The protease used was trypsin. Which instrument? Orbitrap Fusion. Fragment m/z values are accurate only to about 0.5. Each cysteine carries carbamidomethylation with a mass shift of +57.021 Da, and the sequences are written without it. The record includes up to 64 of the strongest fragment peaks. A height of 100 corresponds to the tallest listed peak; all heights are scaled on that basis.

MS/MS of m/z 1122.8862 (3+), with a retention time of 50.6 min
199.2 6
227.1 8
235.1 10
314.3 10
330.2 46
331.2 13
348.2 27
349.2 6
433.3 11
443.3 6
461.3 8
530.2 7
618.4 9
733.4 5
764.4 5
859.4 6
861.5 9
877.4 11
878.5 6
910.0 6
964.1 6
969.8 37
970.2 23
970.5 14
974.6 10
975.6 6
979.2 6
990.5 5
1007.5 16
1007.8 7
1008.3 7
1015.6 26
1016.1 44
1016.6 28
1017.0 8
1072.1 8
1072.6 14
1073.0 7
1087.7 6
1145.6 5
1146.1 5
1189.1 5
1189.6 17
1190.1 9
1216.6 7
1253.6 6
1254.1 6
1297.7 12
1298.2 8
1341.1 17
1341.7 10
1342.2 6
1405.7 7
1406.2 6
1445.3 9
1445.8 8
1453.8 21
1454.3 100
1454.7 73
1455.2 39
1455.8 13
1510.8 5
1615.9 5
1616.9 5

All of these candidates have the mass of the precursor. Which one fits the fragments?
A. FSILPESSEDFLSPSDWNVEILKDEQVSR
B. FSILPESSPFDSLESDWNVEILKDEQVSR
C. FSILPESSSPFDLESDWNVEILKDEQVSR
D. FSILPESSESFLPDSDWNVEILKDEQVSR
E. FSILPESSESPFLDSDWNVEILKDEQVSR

Option D: FSILPESSESFLPDSDWNVEILKDEQVSR.

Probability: 99%
Assigned peaks: y5 (618.4), y6 (733.4), y8 (974.6), y9 (1087.7), y10 (1216.6), y13 (1615.9), y17²⁺ (1015.6), y18²⁺ (1072.1), y19²⁺ (1145.6), y20²⁺ (1189.6), y23²⁺ (1341.1), y25²⁺ (1453.8), y26³⁺ (1007.5), b2 (235.1), b3 (348.2), b4 (461.3), b9 (990.5), b3-H2O (330.2), b4-H2O (443.3), a4 (433.3), y7 or b8 (861.5), b17²⁺ or y25³⁺ (969.8), y8+i (975.6), y13+i (1616.9)